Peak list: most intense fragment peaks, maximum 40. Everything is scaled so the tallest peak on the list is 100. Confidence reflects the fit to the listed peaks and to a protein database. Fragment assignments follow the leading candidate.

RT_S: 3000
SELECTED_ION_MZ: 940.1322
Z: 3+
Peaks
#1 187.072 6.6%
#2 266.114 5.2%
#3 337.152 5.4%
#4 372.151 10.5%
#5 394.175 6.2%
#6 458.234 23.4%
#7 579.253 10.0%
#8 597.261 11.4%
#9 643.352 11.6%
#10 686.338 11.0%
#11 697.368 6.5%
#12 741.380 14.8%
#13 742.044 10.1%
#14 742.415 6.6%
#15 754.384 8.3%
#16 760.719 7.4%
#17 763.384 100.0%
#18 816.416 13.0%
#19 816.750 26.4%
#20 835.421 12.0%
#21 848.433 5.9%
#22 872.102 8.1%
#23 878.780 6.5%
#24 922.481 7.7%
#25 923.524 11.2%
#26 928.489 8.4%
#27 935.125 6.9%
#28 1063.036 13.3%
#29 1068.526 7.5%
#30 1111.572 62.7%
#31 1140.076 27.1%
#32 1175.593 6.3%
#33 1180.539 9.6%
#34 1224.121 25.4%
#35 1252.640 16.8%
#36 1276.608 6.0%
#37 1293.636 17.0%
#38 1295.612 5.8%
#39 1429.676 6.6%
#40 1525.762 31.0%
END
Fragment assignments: 458.234 -> y4, 643.352 -> y6 +GK, 742.415 -> y7 +V, 928.489 -> y9 +GE, 686.338 -> y14^2, 1525.762 -> y16 +PG, 763.384 -> y16^2, 848.433 -> y18^2 +GL, 1063.036 -> y22^2, 1111.572 -> y23^2 +P, 1140.076 -> y24^2 +G, 1175.593 -> y25^2 +A, 1224.121 -> y26^2 +P, 1252.640 -> y27^2 +G, 835.421 -> y27^3, 187.072 -> b2 +GE, 372.151 -> b4 +QG, 597.261 -> b7 +PAG, 1180.539 -> b13, 1293.636 -> b14 +L, 754.384 -> y16-H2O^2, 579.253 -> b7-H2O, 1276.608 -> b14-NH3, 1429.676 -> b16-H2O
ID: GEQGPAGPPGFQGLPGPSGTTGEVGKPGER
Confidence: almost certain
PTMs: none
Elemental formula: C121H188N36O42
Error: +2.3 ppm
Share of listed intensity explained: 75%
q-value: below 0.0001
Protein match: Collagen alpha-2(I) chain (Col1a2, Q01149)
Protein positions: 550-579
Organism: Mus musculus
Neutral mass: 2817.375 Da

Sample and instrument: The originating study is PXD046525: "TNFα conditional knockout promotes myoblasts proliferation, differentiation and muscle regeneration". Species of origin: Mus musculus. Sample details: material: primary myoblasts; genotype: floxed control (Tnf flox); time: 2 days differentiation; extract: cytoplasmic protein fraction. Protease used: trypsin. Recorded with HCD fragmentation (instrument: Orbitrap Exploris 480).